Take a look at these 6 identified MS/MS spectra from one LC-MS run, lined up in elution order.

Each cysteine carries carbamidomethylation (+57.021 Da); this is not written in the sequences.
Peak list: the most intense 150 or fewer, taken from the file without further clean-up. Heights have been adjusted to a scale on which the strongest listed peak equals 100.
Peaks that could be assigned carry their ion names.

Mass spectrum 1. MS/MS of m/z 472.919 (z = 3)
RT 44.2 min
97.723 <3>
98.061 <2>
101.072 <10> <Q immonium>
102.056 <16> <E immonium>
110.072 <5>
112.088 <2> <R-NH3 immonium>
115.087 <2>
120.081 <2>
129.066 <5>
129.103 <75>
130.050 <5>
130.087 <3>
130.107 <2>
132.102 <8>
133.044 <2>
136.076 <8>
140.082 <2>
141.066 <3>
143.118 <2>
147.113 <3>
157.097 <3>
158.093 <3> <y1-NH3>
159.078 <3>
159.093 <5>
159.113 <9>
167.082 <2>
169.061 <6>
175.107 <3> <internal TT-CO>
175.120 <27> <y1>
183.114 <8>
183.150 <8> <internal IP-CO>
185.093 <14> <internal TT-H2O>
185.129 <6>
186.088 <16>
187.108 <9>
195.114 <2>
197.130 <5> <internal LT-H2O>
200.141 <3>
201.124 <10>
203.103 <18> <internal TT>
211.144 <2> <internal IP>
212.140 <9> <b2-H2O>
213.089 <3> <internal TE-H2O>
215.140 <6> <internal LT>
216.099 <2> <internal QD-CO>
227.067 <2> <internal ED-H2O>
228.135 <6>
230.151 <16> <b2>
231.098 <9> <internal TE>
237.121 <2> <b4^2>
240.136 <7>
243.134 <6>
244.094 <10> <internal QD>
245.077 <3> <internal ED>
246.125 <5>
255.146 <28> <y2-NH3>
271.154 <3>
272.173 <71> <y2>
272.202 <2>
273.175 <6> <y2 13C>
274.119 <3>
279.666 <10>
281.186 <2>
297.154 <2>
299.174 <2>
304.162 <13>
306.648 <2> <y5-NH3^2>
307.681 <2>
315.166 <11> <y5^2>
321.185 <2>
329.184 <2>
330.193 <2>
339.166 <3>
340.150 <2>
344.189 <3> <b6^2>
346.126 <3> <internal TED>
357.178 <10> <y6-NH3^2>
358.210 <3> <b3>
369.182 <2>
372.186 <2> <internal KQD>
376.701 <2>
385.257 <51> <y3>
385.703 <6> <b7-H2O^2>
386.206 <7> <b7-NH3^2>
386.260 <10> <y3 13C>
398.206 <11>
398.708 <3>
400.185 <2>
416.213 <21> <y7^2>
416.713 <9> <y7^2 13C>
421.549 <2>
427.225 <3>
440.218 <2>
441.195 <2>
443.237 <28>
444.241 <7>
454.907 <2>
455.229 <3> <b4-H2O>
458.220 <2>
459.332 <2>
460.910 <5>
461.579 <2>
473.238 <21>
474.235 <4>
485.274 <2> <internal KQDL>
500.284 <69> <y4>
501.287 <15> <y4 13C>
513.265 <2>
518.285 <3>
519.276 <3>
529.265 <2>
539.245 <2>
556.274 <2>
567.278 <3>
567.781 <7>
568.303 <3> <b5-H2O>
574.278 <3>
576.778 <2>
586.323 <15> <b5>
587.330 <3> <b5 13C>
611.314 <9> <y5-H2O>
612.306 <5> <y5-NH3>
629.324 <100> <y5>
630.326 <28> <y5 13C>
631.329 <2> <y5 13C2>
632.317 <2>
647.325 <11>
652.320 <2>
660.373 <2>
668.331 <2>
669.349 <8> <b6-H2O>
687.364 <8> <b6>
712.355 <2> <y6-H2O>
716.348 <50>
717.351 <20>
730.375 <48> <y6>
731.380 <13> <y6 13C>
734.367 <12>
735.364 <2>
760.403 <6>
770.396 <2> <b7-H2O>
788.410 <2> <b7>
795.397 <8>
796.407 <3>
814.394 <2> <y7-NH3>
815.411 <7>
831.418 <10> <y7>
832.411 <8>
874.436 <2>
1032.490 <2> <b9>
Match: TKQDLTTEDIPR - 0.99
Modified residues: none

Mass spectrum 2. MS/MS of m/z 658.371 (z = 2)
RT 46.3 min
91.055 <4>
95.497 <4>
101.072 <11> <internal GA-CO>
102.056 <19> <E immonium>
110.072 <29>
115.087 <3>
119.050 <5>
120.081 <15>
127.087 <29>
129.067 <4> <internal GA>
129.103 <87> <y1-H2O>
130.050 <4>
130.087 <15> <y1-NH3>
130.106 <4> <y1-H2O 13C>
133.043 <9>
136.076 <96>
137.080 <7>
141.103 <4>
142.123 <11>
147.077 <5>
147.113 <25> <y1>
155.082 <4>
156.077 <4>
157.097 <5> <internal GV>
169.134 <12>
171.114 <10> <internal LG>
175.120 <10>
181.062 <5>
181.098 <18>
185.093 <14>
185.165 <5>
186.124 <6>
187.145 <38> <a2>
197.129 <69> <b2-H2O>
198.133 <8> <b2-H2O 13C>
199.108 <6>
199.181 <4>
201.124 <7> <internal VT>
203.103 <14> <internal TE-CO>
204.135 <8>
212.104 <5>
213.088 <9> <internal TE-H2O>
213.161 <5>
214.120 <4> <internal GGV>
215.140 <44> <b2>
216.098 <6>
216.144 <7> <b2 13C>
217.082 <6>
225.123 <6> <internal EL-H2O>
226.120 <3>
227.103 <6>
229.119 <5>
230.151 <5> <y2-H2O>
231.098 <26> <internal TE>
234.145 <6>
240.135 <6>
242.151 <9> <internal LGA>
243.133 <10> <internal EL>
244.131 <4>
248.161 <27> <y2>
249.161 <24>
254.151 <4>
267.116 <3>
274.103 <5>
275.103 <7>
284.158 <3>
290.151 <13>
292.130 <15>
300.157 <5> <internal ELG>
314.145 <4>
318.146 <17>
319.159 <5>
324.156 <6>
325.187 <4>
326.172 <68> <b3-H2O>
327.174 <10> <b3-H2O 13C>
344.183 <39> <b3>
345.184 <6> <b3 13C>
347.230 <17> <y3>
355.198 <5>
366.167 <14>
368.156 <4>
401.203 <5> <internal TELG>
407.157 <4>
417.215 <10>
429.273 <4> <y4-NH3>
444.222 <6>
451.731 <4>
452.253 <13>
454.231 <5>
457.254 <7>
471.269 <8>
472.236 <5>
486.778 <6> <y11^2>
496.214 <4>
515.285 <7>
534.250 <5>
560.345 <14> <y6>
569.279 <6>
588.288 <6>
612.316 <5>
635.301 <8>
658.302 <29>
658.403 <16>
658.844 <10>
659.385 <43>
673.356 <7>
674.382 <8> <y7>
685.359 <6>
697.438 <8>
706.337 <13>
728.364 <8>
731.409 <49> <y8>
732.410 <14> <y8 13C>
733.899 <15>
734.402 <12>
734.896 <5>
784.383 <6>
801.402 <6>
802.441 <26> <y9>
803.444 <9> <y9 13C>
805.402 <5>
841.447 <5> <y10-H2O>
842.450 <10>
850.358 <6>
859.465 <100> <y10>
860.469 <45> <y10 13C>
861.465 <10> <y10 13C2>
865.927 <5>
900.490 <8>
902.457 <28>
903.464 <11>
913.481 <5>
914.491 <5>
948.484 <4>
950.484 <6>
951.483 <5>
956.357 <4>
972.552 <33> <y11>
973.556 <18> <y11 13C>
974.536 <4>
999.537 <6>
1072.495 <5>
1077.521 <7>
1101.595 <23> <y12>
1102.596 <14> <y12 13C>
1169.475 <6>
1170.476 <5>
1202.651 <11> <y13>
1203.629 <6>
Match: ITELGAGNGGVVTK - 0.99
Modified residues: none

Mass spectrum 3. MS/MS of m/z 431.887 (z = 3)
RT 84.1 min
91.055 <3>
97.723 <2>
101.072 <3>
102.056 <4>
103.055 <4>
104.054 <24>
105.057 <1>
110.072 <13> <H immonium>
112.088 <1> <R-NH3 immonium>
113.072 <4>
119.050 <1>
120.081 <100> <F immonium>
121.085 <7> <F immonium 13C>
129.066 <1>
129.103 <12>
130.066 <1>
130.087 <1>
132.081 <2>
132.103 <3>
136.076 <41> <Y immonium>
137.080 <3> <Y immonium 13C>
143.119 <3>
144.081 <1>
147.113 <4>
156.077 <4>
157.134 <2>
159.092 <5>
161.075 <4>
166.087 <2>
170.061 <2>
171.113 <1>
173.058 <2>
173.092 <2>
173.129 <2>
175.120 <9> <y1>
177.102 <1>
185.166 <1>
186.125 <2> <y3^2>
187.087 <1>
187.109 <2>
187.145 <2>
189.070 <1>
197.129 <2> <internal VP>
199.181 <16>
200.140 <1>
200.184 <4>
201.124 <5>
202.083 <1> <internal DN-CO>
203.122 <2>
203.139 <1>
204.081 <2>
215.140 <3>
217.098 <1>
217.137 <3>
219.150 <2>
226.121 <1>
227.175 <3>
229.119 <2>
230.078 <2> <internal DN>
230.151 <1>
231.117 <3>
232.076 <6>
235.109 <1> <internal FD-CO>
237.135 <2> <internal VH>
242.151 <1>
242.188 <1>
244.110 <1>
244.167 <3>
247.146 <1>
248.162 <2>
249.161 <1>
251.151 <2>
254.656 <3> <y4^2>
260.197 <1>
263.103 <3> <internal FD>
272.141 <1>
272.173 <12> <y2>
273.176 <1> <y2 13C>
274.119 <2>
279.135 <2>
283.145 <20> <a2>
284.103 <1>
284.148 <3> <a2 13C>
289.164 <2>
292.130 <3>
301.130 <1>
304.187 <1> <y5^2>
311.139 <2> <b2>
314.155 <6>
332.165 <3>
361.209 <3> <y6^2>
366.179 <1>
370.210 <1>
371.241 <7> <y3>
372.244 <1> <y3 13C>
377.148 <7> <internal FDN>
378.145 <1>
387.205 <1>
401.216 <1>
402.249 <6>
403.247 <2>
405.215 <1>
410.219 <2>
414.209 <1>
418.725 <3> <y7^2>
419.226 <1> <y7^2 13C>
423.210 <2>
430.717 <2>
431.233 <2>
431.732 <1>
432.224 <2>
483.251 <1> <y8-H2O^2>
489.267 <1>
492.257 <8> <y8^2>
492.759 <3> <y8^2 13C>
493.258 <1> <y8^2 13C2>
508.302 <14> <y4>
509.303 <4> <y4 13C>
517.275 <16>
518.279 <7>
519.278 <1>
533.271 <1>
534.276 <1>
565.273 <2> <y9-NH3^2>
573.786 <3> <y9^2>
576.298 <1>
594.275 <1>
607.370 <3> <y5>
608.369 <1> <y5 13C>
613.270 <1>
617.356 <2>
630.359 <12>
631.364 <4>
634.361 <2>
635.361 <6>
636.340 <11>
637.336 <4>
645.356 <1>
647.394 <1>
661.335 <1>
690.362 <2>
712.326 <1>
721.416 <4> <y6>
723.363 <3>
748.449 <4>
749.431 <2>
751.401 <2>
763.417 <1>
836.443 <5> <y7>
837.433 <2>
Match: FYFDNVHVPR - 0.99
Modified residues: none

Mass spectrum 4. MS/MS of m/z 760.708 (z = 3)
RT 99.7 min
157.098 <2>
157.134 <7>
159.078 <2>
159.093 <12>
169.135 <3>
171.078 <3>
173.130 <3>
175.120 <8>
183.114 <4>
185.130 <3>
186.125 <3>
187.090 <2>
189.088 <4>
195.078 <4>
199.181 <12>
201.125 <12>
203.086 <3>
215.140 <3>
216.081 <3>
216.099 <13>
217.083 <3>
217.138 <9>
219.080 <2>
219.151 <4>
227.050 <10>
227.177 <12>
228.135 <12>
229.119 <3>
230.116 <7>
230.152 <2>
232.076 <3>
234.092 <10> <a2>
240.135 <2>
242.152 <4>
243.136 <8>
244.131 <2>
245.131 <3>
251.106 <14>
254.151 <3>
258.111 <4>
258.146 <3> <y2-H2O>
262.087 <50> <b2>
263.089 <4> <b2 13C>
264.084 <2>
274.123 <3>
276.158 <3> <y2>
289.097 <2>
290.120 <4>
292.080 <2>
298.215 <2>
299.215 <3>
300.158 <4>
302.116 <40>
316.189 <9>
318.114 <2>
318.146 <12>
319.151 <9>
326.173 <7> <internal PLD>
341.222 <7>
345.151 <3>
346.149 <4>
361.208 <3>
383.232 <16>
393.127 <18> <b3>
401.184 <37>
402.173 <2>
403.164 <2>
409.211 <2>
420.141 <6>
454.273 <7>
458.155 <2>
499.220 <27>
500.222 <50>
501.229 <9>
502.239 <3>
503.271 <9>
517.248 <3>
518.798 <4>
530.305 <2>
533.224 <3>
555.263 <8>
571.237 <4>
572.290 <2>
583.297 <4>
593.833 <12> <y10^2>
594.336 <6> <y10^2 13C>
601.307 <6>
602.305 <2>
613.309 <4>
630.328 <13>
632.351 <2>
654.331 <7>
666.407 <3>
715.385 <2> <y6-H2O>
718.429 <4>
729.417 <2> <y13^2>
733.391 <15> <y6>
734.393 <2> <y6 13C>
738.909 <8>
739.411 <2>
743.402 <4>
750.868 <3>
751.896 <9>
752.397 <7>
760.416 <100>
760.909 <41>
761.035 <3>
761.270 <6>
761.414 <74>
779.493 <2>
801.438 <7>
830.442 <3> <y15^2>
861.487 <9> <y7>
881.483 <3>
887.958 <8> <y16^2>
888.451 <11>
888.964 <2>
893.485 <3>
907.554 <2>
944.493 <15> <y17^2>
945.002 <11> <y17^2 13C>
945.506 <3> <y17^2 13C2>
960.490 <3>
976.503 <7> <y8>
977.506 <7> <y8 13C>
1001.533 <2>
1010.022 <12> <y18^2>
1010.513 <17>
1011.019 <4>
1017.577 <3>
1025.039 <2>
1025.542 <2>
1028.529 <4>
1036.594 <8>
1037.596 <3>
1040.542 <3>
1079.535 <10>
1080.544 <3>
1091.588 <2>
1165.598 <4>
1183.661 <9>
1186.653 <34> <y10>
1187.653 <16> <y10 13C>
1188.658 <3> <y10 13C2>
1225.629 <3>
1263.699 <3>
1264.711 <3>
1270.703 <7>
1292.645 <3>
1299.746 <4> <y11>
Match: TCMIDDSGTLPLDKPFNVEK - 0.99
Modified residues: only the fixed ones

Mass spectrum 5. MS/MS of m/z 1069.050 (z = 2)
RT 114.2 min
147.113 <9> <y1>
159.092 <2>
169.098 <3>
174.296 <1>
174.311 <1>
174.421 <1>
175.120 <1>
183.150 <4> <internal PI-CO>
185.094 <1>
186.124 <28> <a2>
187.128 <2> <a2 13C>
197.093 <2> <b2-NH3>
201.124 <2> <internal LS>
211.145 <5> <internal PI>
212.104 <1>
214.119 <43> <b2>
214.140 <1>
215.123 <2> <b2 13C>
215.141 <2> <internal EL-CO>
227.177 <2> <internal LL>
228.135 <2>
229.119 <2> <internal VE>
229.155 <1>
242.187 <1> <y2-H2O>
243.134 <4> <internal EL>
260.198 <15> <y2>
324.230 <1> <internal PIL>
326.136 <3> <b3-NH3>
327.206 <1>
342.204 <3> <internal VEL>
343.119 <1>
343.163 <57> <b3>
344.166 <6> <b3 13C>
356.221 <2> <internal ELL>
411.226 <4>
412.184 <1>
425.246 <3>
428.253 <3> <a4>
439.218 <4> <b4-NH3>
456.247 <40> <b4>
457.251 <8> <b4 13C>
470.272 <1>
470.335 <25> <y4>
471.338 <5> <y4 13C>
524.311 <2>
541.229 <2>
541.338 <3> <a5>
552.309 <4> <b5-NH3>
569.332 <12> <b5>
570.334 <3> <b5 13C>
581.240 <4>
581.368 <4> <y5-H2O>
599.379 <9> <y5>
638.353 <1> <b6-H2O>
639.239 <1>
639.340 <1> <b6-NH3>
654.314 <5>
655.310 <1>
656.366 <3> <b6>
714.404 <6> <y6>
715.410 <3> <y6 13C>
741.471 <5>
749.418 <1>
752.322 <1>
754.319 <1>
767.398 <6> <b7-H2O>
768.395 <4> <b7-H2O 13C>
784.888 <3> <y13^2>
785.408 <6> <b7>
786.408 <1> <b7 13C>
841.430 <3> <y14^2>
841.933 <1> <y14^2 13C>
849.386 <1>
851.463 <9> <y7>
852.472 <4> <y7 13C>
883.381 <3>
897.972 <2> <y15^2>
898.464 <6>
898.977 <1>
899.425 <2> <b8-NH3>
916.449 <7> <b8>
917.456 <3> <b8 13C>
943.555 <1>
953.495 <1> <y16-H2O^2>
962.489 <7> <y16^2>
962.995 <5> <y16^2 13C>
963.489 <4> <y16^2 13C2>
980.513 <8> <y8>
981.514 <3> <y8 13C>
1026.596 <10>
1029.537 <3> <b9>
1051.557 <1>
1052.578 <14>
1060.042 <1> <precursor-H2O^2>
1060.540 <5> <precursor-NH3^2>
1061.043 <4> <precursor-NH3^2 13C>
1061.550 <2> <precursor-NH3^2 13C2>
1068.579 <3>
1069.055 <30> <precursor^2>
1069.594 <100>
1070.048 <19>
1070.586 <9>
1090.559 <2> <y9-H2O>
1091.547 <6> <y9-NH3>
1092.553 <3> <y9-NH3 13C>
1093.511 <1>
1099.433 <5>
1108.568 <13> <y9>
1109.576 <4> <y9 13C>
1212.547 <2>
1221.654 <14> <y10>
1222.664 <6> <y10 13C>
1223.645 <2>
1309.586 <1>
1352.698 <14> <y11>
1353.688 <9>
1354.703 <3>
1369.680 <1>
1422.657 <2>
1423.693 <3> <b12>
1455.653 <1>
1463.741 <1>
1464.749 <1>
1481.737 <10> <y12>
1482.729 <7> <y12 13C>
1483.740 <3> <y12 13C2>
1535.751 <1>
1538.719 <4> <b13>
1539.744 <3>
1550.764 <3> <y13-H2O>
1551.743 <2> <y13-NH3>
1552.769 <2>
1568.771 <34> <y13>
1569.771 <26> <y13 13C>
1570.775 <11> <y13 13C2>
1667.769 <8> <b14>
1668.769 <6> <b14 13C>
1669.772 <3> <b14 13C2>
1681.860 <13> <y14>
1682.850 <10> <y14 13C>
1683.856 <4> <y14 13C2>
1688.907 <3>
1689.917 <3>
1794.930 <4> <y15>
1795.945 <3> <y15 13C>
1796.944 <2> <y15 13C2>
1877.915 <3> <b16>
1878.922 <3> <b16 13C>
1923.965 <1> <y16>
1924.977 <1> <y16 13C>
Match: NVELLSEMIQEHDEPILK - 0.99
Modified residues: none

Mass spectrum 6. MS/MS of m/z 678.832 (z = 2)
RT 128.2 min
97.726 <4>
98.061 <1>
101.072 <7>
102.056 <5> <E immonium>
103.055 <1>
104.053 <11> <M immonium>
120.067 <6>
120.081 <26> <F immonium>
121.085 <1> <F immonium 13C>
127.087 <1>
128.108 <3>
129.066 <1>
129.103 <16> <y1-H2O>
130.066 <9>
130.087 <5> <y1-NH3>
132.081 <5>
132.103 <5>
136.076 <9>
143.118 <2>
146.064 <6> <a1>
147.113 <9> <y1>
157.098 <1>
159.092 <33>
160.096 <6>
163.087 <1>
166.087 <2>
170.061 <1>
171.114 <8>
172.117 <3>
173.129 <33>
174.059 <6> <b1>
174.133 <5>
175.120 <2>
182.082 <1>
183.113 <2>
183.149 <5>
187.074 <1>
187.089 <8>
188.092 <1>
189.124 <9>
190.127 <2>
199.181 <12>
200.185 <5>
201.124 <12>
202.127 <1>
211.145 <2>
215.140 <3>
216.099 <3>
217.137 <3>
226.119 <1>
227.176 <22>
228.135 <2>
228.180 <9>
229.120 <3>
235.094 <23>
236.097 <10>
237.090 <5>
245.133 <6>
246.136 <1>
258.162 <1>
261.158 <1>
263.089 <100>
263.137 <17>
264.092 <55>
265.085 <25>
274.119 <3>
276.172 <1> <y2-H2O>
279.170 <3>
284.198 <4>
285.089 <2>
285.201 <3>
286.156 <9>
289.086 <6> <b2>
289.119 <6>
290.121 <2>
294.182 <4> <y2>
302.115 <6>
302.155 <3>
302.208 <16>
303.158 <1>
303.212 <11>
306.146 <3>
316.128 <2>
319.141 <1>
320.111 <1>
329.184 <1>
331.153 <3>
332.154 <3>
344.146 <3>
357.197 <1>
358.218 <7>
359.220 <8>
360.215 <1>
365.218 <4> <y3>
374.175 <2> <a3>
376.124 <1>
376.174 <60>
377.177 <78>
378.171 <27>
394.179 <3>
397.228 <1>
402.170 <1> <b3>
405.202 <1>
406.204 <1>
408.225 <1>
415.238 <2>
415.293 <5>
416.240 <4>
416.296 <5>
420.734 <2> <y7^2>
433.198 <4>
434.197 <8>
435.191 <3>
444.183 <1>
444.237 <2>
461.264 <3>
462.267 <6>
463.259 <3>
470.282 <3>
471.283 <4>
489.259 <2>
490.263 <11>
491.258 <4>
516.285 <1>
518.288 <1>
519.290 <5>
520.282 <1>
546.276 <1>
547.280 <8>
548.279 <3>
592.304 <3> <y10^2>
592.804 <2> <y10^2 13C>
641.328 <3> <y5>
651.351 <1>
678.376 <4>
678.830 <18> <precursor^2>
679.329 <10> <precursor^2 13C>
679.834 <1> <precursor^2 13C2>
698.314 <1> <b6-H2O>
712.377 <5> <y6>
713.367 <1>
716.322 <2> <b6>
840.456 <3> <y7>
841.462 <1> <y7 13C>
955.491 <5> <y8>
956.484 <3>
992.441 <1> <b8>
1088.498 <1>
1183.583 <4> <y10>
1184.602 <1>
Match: (ac)-MDLDKAFEAFK - 0.90
Modified residues: acetylation on the N-terminus

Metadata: Organism(s): Nematostella vectensis. Three female polyps per tube frozen in liquid nitrogen, lysed in 8 M urea/400 mM ammonium bicarbonate, centrifuged, BCA assay; 10 µg protein analysed by LC-MS/MS on Q Exactive Plus, label-free quantification, technical triplicates. Proteins were subjected to digestion with trypsin. The method of fragmentation was HCD.